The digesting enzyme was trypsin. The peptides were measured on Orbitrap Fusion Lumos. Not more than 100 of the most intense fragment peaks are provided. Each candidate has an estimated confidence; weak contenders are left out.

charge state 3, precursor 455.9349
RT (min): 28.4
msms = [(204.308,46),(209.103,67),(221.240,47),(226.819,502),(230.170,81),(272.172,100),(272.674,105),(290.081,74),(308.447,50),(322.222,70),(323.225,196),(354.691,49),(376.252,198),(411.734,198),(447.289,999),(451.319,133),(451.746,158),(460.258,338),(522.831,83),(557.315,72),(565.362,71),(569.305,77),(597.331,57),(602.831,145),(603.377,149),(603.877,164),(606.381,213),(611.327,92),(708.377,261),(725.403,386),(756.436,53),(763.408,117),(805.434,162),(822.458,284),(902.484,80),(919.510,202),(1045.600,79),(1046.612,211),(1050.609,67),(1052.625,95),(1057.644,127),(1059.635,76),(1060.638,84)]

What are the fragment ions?
272.17 y2; 354.69 y6-NH3++; 376.25 b1; 411.73 y7++; 447.29 b2; 451.75 y8-NH3++; 460.26 y8++; 557.32 y4; 611.33 y5-NH3; 708.38 y6-NH3; 725.40 y6; 805.43 y7-NH3; 822.46 y7; 902.48 y8-NH3; 919.51 y8

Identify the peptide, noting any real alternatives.
(+304.21)-AAPPPAQ(+0.98)RPR (very high, 98%)